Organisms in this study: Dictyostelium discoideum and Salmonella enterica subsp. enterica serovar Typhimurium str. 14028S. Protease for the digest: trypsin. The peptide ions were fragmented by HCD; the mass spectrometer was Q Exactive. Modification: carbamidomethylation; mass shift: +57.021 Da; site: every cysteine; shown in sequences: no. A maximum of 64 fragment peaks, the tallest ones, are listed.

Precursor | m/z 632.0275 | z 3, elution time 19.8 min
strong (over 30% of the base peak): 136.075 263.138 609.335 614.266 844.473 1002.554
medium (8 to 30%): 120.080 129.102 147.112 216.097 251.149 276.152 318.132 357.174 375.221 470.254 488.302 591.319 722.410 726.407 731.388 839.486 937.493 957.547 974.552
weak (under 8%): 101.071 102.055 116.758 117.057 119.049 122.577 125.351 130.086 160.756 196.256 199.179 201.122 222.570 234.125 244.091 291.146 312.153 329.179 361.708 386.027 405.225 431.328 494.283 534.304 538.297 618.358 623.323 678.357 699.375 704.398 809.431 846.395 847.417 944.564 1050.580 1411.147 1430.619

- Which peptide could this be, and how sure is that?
  LHSTVAISQILNEIVEK (near certain, 99%)

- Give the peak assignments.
  101.071 → Imm-Q
102.055 → Imm-E
129.102 → y1-H2O+
130.086 → y1-NH3+
147.112 → y1+
251.149 → b2+
276.152 → y2+
329.179 → ISQ internal
357.174 → LNE internal
361.708 → b7++
375.221 → y3+
405.225 → b8++
470.254 → ILNE internal
488.302 → y4+
534.304 → y9-H2O++
538.297 → b5+
591.319 → b6-H2O+
609.335 → b6+
704.398 → b7-H2O+
722.410 → b7+
731.388 → y6+
809.431 → b8+
844.473 → y7+
937.493 → b9+
957.547 → y8+
1050.580 → b10+

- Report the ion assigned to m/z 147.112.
  The peak at m/z 147.112 is y1+: the last residue (K), charge 1+.